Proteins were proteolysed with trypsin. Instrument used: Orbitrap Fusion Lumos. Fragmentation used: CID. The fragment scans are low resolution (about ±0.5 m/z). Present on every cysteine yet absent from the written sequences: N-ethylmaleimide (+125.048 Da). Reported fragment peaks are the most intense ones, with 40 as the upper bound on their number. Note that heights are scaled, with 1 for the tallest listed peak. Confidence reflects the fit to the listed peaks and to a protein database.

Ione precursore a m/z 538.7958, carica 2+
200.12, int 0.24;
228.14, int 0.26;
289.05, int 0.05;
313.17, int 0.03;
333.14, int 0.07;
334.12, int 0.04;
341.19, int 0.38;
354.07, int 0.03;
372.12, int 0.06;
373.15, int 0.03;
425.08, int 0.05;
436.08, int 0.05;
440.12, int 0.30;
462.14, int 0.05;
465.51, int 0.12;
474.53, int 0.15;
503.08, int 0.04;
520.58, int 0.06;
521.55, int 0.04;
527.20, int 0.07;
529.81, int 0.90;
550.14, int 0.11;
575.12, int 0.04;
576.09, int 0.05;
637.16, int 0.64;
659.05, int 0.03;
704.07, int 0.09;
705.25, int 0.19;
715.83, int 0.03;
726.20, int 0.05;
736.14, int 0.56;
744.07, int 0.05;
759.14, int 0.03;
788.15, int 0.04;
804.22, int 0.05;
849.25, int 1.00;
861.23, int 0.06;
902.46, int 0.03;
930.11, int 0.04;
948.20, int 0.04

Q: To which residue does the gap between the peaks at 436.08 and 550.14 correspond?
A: Subtraction gives 114.06, which matches the residue mass of asparagine (N) (114.04).

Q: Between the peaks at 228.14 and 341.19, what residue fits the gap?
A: The gap comes to 113.05. The residue that fits is leucine or isoleucine (L/I), residue mass 113.08.

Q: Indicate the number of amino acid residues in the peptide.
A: It has 9 residues.

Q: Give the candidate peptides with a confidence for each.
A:
  NILVSNFNR (confidence 99%)

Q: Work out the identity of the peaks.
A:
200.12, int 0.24 [a2+];
228.14, int 0.26 [b2+];
289.05, int 0.05 [y2+];
313.17, int 0.03 [a3+];
333.14, int 0.07 [?];
334.12, int 0.04 [?];
341.19, int 0.38 [b3+];
354.07, int 0.03 [?];
372.12, int 0.06 [?];
373.15, int 0.03 [?];
425.08, int 0.05 [y7++];
436.08, int 0.05 [y3+];
440.12, int 0.30 [b4+];
462.14, int 0.05 [?];
465.51, int 0.12 [?];
474.53, int 0.15 [?];
503.08, int 0.04 [?];
520.58, int 0.06 [?];
521.55, int 0.04 [?];
527.20, int 0.07 [b5+];
529.81, int 0.90 [precursor-H2O++];
550.14, int 0.11 [y4+];
575.12, int 0.04 [?];
576.09, int 0.05 [?];
637.16, int 0.64 [y5+];
659.05, int 0.03 [?];
704.07, int 0.09 [?];
705.25, int 0.19 [?];
715.83, int 0.03 [?];
726.20, int 0.05 [?];
736.14, int 0.56 [y6+];
744.07, int 0.05 [?];
759.14, int 0.03 [?];
788.15, int 0.04 [?];
804.22, int 0.05 [?];
849.25, int 1.00 [y7+];
861.23, int 0.06 [?];
902.46, int 0.03 [b8+];
930.11, int 0.04 [?];
948.20, int 0.04 [?]

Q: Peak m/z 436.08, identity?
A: The m/z 436.08 peak is y3+, meaning the last 3 residues (FNR), charge 1+.

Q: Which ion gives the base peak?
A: m/z 849.25 is due to y7+, that is, the last 7 residues (LVSNFNR), charge 1+.